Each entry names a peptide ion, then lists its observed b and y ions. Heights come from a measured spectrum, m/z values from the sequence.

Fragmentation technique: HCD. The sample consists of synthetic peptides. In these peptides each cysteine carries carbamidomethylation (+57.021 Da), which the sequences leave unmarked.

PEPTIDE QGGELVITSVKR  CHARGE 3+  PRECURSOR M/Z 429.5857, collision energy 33
175.119|0.240 <y1>
186.087|0.050 <b2>
245.161|0.070 <y4²⁺>
295.685|0.190 <y5²⁺>
303.214|0.080 <y2>
352.227|0.240 <y6²⁺>
372.151|0.030 <b4>
401.761|0.120 <y7²⁺>
402.282|0.100 <y3>
458.303|0.060 <y8²⁺>
485.235|0.050 <b5>
489.314|0.390 <y4>
522.824|0.010 <y9²⁺>
584.304|0.030 <b6>
590.362|1.000 <y5>
703.446|0.500 <y6>
802.515|0.100 <y7>
915.599|0.020 <y8>

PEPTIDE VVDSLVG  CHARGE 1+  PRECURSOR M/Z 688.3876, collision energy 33
175.108|0.163 <y2>
199.144|0.907 <b2>
314.171|0.640 <b3>
401.203|1.000 <b4>
514.287|0.791 <b5>
613.356|0.070 <b6>

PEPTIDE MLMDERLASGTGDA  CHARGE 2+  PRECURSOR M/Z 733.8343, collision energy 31
245.132|1.000 <b2>
376.172|0.080 <b3>
491.199|0.140 <b4>
603.286|0.020 <b11²⁺>
620.242|0.120 <b5>
847.427|0.550 <y9>
976.469|0.270 <y10>
1091.496|0.490 <y11>
1222.537|0.500 <y12>
1335.621|0.050 <y13>

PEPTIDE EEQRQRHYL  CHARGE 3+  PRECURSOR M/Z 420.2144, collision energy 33
132.102|0.200 <y1>
259.092|0.040 <b2>
295.165|0.210 <y2>
414.210|1.000 <b6²⁺>
432.224|0.070 <y3>
436.746|0.090 <y6²⁺>
482.739|0.650 <b7²⁺>
500.775|0.500 <y7²⁺>
543.252|0.070 <b4>
564.271|0.690 <b8²⁺>
565.297|0.540 <y8²⁺>
716.384|0.070 <y5>
827.412|0.210 <b6>

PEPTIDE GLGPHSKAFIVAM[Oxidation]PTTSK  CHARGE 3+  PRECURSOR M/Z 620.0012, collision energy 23
376.186|0.125 <y7²⁺>
425.721|0.250 <y8²⁺>
448.243|0.250 <b9²⁺>
504.785|0.875 <b10²⁺>
533.293|0.625 <y5>
554.319|0.875 <b11²⁺>
589.838|0.375 <b12²⁺>
663.355|0.375 <b13²⁺>
680.328|0.375 <y6>
751.365|1.000 <y7>
850.434|0.750 <y8>
895.478|0.125 <b9>
1008.562|0.125 <b10>

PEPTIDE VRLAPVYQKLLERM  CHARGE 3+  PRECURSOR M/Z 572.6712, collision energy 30
150.058|0.259 <y1>
269.179|0.190 <b5²⁺>
306.159|0.086 <y2>
318.713|0.052 <b6²⁺>
331.189|0.034 <y5²⁺>
395.236|0.224 <y6²⁺>
400.245|0.069 <b7²⁺>
435.202|0.155 <y3>
440.298|0.259 <b4>
459.265|0.069 <y7²⁺>
464.274|0.052 <b8²⁺>
540.797|0.172 <y8²⁺>
548.286|0.535 <y4>
584.864|0.276 <b10²⁺>
636.419|0.811 <b6>
638.858|0.052 <y10²⁺>
641.406|0.052 <b11²⁺>
661.370|1.000 <y5>
705.927|0.052 <b12²⁺>
730.918|0.052 <y12²⁺>
789.465|0.466 <y6>
799.482|0.483 <b7>
917.524|0.190 <y7>
927.541|0.396 <b8>
1080.587|0.069 <y8>